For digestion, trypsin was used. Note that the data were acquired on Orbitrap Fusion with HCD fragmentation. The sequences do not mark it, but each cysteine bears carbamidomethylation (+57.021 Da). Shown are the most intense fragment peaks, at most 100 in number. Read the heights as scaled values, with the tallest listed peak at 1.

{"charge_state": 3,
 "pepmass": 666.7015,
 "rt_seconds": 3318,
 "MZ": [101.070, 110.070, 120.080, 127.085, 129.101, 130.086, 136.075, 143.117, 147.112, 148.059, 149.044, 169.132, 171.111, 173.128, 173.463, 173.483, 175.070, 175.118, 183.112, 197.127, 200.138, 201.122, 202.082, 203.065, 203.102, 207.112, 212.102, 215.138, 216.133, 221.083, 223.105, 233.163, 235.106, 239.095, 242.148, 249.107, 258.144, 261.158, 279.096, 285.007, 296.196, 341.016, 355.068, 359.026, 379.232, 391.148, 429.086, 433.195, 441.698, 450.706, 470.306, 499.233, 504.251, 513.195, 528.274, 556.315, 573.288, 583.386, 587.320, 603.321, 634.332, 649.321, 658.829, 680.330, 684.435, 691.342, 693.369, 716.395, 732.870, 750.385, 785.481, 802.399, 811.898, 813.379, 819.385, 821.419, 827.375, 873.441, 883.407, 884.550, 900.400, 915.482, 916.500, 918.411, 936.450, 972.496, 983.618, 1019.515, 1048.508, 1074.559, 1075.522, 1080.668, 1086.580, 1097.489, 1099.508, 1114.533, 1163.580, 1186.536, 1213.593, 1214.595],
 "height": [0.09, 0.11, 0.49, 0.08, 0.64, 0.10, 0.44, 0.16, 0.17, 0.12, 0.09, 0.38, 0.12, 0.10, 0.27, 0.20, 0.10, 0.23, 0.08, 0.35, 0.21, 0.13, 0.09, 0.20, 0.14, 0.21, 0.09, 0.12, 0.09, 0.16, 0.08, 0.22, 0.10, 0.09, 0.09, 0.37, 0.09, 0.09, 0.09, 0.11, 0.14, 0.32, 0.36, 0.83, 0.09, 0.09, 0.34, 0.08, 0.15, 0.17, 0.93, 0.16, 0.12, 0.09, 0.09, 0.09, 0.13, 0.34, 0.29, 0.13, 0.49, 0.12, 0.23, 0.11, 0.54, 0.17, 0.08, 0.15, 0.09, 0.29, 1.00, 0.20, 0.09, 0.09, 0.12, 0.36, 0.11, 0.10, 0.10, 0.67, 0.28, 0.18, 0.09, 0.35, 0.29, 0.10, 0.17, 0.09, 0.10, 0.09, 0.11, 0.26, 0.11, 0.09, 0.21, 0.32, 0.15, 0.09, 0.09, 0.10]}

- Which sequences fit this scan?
  SDTSKPNTSPVVTTLPVVR (0.99)

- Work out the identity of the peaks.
  175.118 = y1; 470.306 = y4; 583.386 = y5; 684.435 = y6; 785.481 = y7; 884.550 = y8; 983.618 = y9; 1080.668 = y10; 203.065 = b2; 918.411 = b9; 1114.533 = b11; 1213.593 = b12; 900.400 = b9-H2O; 450.706 = b9-H2O++; 499.233 = b10-H2O++; 175.070 = a2; 296.196 = internal PVV; 1214.595 = b12 isotope

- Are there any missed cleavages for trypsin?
  No, none.

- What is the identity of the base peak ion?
  The ion y7 gives the peak at m/z 785.481; it corresponds to the last 7 residues (TTLPVVR), charge 1+.